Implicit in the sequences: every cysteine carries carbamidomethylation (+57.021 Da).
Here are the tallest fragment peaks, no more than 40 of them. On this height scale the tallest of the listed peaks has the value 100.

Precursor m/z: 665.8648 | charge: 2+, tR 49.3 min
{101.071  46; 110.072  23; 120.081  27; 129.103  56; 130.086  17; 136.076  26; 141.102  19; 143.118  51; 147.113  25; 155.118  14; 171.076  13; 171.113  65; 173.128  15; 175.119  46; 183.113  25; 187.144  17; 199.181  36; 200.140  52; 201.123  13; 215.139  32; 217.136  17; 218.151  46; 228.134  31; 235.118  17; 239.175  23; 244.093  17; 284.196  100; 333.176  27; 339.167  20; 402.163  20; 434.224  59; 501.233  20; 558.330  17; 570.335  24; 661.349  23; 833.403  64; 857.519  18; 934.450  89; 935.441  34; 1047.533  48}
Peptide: GLIITGDQVTDAK
Estimated confidence: very strong
Mods: none
Chemical formula: C57H99N15O21
Precursor error: +0.8 ppm
Explained intensity: 67%
Bond coverage: 9 of 12
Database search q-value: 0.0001
Neutral mass: 1329.715 Da
Order not shown by the fragments: G1-L2, G6-D7, Q8-V9
Matched peaks: immonium Q 101.071; y1-H2O 129.103; y1-NH3 130.086; a2 143.118; y1 147.113; b2 171.113; internal-IT-CO 187.144; y2-H2O 200.140; y2-NH3 201.123; internal-IT 215.139; y2 218.151; internal-QV 228.134; internal-DQ 244.093; b3 284.196; y3 333.176; internal-TGDQ 402.163; y4 434.224; y6 661.349; y8 833.403; y9 934.450; y10 1047.533

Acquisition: Enzyme: trypsin. Setup: Q Exactive, HCD.